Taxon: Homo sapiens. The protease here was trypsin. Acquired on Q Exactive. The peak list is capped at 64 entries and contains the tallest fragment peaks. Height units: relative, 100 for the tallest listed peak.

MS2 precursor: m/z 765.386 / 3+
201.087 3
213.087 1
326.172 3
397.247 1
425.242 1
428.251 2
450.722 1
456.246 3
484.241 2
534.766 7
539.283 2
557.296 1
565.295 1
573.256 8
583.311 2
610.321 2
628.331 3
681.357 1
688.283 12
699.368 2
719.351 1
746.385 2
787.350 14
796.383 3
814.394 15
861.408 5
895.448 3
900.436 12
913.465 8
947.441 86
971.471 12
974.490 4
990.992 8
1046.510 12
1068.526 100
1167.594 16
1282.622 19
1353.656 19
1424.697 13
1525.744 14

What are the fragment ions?
- y4, 573.256
- y5, 688.283
- y6, 787.350
- y7, 900.436
- y7²⁺, 450.722
- y8, 971.471
- y9, 1068.526
- y9²⁺, 534.766
- y10, 1167.594
- y11, 1282.622
- y12, 1353.656
- y13, 1424.697
- y14, 1525.744
- y19²⁺, 990.992
- b2, 201.087
- internal PTSGL, 456.246
- internal PTSGLT, 557.296

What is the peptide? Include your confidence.
1. EAIPTSGLTAADVPALVDTC(cam)HR, probability 0.99